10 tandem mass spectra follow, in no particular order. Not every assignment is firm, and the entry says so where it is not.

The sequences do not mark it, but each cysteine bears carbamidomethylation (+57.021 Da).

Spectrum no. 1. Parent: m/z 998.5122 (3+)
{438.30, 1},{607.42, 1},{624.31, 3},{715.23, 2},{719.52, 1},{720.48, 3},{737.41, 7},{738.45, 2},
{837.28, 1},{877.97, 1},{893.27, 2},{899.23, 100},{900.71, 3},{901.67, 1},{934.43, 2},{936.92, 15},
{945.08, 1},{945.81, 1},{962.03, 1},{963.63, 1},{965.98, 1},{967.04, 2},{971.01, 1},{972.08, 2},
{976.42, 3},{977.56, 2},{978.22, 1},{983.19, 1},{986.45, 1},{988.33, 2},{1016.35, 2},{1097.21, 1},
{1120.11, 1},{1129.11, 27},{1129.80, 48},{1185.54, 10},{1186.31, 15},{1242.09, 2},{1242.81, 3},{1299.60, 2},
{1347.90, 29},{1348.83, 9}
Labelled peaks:
| m/z | ion |
|---|---|
| 1129.11 | y20++ |
| 1185.54 | y21++ |
| 1299.60 | y23++ |
| 1347.90 | y24++ |
| 899.23 | y24+++ |
| 936.92 | y25+++ |
| 624.31 | b6 |
| 737.41 | b7 |
| 720.48 | b7-NH3 |
| 738.45 | b7 isotope |
Candidate peptides:
  GEIPNLLPEGSVDEDTKM[Oxidation]VLVNAVYFK, 90%
Elemental formula: C134H213N31O44S
Calculated mass: 2992.5103 Da
Share of listed intensity explained: 63%
Stretches of unproven order: G1-E2, N5-L6, P8-K27

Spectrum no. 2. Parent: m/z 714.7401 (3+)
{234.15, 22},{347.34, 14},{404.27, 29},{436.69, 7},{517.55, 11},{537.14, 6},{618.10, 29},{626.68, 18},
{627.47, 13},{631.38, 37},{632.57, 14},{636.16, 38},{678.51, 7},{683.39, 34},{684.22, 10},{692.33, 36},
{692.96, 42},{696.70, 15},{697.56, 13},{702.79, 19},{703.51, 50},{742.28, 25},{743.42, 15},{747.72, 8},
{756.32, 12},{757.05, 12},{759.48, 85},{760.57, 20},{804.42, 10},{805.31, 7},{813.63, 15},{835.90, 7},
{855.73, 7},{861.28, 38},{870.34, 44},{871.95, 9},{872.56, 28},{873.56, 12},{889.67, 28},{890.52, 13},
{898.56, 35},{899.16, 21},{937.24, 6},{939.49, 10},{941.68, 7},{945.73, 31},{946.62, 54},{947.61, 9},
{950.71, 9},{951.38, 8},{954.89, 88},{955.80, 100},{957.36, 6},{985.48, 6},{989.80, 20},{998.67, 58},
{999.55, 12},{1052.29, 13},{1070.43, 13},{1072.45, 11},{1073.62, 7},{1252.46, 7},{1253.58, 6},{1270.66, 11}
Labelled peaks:
| m/z | ion |
|---|---|
| 234.15 | y2 |
| 347.34 | y3 |
| 404.27 | y4 |
| 631.38 | y6 |
| 759.48 | y7 |
| 872.56 | y8 |
| 436.69 | y8++ |
| 985.48 | y9 |
| 537.14 | y10++ |
| 950.71 | y18++ |
| 957.36 | b9 |
| 1270.66 | b12 |
| 636.16 | b12++ |
| 692.33 | b13++ |
| 756.32 | b14++ |
| 813.63 | b15++ |
| 870.34 | b16++ |
| 898.56 | b17++ |
| 954.89 | b18++ |
| 998.67 | b19++ |
| 941.68 | y18-H2O++ |
| 939.49 | b9-H2O |
| 683.39 | b13-H2O++ |
| 804.42 | b15-H2O++ |
| 889.67 | b17-H2O++ |
| 989.80 | b19-H2O++ |
| 632.57 | y6 isotope |
| 760.57 | y7 isotope |
| 873.56 | y8 isotope |
Candidate peptides:
  EIDDSVGKILSLLQNLGISK, 99%
Elemental formula: C94H164N24O32
Calculated mass: 2141.1943 Da
Share of listed intensity explained: 53%
Stretches of unproven order: E1-I2, D3-I9

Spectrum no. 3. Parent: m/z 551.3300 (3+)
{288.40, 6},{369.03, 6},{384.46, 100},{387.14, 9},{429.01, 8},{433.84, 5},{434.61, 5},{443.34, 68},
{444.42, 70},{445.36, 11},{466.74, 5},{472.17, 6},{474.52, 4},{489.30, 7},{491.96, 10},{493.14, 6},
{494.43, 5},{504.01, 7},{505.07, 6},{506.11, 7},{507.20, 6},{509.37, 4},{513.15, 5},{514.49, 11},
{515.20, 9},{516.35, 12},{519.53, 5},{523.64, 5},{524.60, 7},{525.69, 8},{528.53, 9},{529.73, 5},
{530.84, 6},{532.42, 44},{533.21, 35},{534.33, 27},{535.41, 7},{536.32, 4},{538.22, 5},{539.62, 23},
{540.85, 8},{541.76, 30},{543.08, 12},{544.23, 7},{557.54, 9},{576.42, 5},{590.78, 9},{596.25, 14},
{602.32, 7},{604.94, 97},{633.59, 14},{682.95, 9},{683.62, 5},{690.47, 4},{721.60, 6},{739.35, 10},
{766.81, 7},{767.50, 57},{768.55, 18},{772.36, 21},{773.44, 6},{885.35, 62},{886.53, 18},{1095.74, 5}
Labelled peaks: none
Candidate peptides: unknown

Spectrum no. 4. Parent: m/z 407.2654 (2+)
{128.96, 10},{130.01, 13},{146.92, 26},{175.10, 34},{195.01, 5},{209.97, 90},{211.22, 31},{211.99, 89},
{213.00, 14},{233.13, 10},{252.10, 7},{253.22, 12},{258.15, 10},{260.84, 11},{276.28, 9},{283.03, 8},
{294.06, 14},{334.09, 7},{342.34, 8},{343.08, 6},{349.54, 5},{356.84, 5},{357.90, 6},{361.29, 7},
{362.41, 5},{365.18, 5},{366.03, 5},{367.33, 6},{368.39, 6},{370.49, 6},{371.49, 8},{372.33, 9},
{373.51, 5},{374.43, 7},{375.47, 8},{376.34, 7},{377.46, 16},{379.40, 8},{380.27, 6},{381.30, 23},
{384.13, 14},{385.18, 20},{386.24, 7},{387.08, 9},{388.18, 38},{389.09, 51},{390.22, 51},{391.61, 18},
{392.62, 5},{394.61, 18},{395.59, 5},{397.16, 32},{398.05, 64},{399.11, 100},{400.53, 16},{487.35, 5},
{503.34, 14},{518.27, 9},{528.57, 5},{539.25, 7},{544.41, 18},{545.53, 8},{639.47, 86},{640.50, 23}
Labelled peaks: none
Candidate peptides: unidentified

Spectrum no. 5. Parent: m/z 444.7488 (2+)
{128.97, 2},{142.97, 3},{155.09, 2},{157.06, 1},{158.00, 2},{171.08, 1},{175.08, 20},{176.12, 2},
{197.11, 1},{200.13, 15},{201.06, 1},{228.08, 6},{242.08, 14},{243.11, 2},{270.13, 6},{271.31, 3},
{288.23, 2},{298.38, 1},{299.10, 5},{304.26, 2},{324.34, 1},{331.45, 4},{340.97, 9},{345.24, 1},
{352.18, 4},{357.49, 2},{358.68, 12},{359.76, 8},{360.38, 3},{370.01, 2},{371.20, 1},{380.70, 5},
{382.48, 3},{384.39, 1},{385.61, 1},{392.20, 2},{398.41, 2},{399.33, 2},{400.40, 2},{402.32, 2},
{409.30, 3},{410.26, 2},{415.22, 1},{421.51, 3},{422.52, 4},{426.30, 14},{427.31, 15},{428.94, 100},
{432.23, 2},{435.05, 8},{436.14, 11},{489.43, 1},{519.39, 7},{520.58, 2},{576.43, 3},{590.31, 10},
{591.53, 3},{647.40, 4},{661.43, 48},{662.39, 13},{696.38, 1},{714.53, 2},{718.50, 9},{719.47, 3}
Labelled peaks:
| m/z | ion |
|---|---|
| 175.08 | y1 |
| 519.39 | y5 |
| 647.40 | y6 |
| 380.70 | y7++ |
| 242.08 | b2 |
| 427.31 | b4 |
| 714.53 | b7 |
| 352.18 | b3-H2O |
| 409.30 | b4-H2O |
| 520.58 | y5 isotope |
Candidate peptides:
  KIQGASER, 75%

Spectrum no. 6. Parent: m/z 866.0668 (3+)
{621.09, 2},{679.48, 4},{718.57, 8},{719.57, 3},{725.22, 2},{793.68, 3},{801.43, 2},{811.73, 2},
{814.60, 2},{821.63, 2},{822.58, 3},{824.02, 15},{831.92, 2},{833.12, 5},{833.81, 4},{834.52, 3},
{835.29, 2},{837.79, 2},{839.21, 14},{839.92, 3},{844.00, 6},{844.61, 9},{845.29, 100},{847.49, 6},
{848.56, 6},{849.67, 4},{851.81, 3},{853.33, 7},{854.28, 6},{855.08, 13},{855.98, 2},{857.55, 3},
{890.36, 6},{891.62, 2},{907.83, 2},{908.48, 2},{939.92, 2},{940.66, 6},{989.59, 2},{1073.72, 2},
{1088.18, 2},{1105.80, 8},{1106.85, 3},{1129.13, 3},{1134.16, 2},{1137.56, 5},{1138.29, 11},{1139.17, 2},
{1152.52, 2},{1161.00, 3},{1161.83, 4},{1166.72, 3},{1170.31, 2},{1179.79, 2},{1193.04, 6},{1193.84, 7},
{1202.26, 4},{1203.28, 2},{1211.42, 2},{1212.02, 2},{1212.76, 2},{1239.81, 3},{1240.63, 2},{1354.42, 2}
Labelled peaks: none
Candidate peptides: unidentified

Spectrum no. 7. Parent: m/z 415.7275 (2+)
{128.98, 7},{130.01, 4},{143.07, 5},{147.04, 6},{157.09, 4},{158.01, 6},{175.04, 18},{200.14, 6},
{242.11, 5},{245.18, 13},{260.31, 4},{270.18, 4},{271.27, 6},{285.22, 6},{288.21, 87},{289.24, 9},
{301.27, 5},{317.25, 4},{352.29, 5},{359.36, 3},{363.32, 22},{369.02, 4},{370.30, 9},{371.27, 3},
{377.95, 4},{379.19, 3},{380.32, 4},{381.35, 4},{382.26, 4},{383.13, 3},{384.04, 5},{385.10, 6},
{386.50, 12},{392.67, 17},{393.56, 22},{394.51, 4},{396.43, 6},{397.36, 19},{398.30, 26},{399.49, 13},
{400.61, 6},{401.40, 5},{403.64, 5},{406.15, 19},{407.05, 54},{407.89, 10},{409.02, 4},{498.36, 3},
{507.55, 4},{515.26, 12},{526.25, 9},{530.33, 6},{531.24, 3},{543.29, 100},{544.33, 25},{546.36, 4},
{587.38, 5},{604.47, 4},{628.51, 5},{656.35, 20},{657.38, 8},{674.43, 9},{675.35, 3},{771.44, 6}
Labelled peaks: none
Candidate peptides: no peptide assigned

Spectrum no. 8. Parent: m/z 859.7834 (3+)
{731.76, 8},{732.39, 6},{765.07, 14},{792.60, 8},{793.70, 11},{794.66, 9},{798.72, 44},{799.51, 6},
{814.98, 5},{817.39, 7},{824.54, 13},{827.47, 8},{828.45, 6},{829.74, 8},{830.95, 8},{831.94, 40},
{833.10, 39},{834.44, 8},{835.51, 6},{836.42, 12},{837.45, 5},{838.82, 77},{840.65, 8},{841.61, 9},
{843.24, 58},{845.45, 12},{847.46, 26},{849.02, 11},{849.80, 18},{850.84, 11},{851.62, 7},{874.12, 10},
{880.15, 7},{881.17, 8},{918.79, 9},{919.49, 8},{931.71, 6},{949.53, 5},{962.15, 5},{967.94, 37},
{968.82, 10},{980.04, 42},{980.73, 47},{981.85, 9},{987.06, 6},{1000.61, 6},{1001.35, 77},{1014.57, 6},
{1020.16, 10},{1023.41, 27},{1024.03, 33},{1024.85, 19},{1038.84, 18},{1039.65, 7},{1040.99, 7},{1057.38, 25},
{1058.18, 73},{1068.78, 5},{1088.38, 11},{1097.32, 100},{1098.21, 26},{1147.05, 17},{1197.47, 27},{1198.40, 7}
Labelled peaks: none
Candidate peptides: unidentified

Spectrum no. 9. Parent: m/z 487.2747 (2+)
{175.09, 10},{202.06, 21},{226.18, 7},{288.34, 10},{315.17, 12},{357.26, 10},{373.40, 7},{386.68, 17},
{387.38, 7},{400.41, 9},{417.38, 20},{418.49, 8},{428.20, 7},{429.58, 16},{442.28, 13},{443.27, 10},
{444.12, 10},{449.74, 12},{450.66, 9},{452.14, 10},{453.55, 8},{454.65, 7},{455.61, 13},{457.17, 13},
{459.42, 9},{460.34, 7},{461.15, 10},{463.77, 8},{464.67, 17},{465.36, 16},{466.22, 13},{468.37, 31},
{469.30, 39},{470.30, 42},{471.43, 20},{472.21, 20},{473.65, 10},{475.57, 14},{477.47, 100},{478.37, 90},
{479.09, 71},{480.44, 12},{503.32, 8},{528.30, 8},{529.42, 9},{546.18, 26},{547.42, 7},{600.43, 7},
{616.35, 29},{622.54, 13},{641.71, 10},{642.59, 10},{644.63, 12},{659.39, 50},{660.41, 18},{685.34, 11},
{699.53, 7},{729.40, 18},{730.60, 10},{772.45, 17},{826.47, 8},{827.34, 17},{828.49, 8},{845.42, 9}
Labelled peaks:
| m/z | ion |
|---|---|
| 417.38 | y3 |
| 546.18 | y4 |
| 659.39 | y5 |
| 772.45 | y6 |
| 202.06 | b2 |
| 315.17 | b3 |
| 428.20 | b4 |
| 827.34 | b7 |
| 528.30 | y4-H2O |
| 479.09 | p-NH3++ |
| 418.49 | y3 isotope |
| 660.41 | y5 isotope |
| 828.49 | b7 isotope |
Candidate peptides:
  SNILERNK, 98%
Elemental formula: C40H72N14O14
Calculated mass: 972.5352 Da
Share of listed intensity explained: 26%
Stretches of unproven order: S1-N2, R6-N7

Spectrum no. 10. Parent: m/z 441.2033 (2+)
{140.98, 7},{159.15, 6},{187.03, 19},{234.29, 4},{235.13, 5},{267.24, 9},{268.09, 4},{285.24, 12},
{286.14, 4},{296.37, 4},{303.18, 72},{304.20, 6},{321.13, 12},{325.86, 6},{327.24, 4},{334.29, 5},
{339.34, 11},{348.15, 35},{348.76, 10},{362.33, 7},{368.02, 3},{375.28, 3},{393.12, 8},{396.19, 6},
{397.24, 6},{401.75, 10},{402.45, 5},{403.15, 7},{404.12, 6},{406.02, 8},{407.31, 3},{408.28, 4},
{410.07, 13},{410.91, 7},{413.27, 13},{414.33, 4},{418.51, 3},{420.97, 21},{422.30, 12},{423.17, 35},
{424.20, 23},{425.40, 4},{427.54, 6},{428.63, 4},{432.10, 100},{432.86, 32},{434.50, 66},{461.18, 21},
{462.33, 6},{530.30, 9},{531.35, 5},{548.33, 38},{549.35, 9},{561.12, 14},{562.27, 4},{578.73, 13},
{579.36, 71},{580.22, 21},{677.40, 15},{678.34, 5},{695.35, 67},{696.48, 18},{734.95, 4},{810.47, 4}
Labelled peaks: none
Candidate peptides: unassigned

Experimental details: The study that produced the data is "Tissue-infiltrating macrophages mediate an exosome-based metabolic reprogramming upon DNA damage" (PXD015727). Species sampled: Mus musculus. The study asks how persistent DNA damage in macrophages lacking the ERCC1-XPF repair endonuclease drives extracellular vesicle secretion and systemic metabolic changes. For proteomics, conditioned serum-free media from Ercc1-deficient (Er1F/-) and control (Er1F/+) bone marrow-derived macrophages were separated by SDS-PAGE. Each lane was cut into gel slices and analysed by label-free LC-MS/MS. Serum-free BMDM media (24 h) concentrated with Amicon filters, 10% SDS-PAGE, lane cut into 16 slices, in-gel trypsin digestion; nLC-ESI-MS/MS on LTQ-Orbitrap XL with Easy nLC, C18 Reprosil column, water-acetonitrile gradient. The proteins underwent trypsin digestion. Low-resolution MS/MS; allow 0.5 m/z on fragment masses.